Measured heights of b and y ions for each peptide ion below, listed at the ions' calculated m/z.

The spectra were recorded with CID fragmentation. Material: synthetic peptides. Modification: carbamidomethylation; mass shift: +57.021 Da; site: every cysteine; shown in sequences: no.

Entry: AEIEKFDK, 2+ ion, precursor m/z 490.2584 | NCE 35
• 147.113		7 [y1+]
• 201.087		47 [b2+]
• 262.140		7 [y2+]
• 269.155		1 [y4++]
• 286.158		3 [b5++]
• 314.171		10 [b3+]
• 390.219		74 [y6++]
• 409.208		19 [y3+]
• 443.214		10 [b4+]
• 454.740		32 [y7++]
• 537.303		34 [y4+]
• 571.309		3 [b5+]
• 666.346		61 [y5+]
• 718.377		7 [b6+]
• 779.430		100 [y6+]
• 833.404		32 [b7+]
• 908.472		2 [y7+]

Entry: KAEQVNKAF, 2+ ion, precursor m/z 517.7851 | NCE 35
• 166.086		16 [y1+]
• 200.139		17 [b2+]
• 237.123		17 [y2+]
• 240.134		3 [y4++]
• 289.668		1 [y5++]
• 329.182		14 [b3+]
• 335.680		1 [b6++]
• 353.698		2 [y6++]
• 365.218		7 [y3+]
• 399.727		15 [b7++]
• 418.219		16 [y7++]
• 435.246		100 [b8++]
• 453.738		13 [y8++]
• 457.241		14 [b4+]
• 479.261		38 [y4+]
• 556.309		11 [b5+]
• 578.330		12 [y5+]
• 670.352		18 [b6+]
• 706.388		16 [y6+]
• 798.447		32 [b7+]
• 835.431		44 [y7+]
• 869.484		15 [b8+]
• 906.468		2 [y8+]

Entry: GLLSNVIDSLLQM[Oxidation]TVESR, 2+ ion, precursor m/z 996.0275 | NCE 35
• 371.229		3 [b4+]
• 391.194		19 [y3+]
• 485.272		3 [b5+]
• 490.262		4 [y4+]
• 546.790		9 [y9++]
• 584.340		15 [b6+]
• 590.306		7 [y10++]
• 591.310		13 [y5+]
• 647.819		3 [y11++]
• 697.424		15 [b7+]
• 704.361		4 [y12++]
• 738.345		28 [y6+]
• 753.895		12 [y13++]
• 810.917		12 [y14++]
• 812.451		19 [b8+]
• 854.433		15 [y15++]
• 866.404		49 [y7+]
• 899.483		10 [b9+]
• 910.975		100 [y16++]
• 967.517		52 [y17++]
• 979.488		54 [y8+]
• 1012.567		6 [b10+]
• 1092.572		6 [y9+]
• 1125.651		15 [b11+]
• 1179.604		16 [y10+]
• 1253.710		10 [b12+]
• 1294.631		31 [y11+]
• 1400.745		6 [b13+]
• 1407.715		33 [y12+]
• 1501.793		1 [b14+]
• 1506.783		6 [y13+]
• 1600.861		9 [b15+]
• 1707.858		1 [y15+]
• 1729.904		3 [b16+]
• 1816.936		3 [b17+]

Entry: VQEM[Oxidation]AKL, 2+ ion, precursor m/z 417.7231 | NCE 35
• 132.102		4 [y1+]
• 228.134		35 [b2+]
• 260.197		5 [y2+]
• 331.234		4 [y3+]
• 352.176		24 [b6++]
• 357.177		5 [b3+]
• 368.189		19 [y6++]
• 478.269		8 [y4+]
• 504.212		4 [b4+]
• 575.249		16 [b5+]
• 607.312		100 [y5+]
• 703.344		14 [b6+]
• 735.371		12 [y6+]

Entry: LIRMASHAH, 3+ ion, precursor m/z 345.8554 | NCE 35
• 156.077		8 [y1+]
• 182.590		6 [y3++]
• 226.106		18 [y4++]
• 227.114		20 [y2+]
• 257.662		6 [b4++]
• 261.625		3 [y5++]
• 293.181		10 [b5++]
• 327.145		13 [y6++]
• 336.697		54 [b6++]
• 364.173		61 [y3+]
• 383.277		13 [b3+]
• 405.226		84 [b7++]
• 440.745		51 [b8++]
• 451.205		28 [y4+]
• 461.737		100 [y8++]
• 522.242		6 [y5+]
• 585.354		10 [b5+]
• 672.386		6 [b6+]

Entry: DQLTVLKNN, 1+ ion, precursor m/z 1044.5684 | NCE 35
• 357.177		3 [b3+]
• 375.199		10 [y3+]
• 458.225		3 [b4+]
• 488.283		21 [y4+]
• 557.293		7 [b5+]
• 587.351		6 [y5+]
• 670.377		22 [b6+]
• 688.399		7 [y6+]
• 798.472		4 [b7+]
• 801.483		9 [y7+]
• 912.515		100 [b8+]
• 929.541		34 [y8+]

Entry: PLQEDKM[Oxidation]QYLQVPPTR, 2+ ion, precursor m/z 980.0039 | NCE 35
• 339.203		2 [b3+]
• 373.219		3 [y3+]
• 468.245		3 [b4+]
• 470.272		100 [y4+]
• 569.341		16 [y5+]
• 583.272		13 [b5+]
• 688.871		1 [y11++]
• 697.399		12 [y6+]
• 711.367		10 [b6+]
• 746.385		1 [y12++]
• 810.483		16 [y7+]
• 842.424		1 [b14++]
• 858.403		3 [b7+]
• 874.935		9 [y14++]
• 931.477		5 [y15++]
• 973.547		5 [y8+]
• 1101.605		12 [y9+]
• 1149.525		7 [b9+]
• 1248.641		11 [y10+]
• 1262.609		7 [b10+]
• 1376.735		16 [y11+]
• 1390.667		8 [b11+]
• 1489.736		81 [b12+]
• 1491.762		12 [y12+]
• 1620.805		4 [y13+]
• 1784.889		2 [b15+]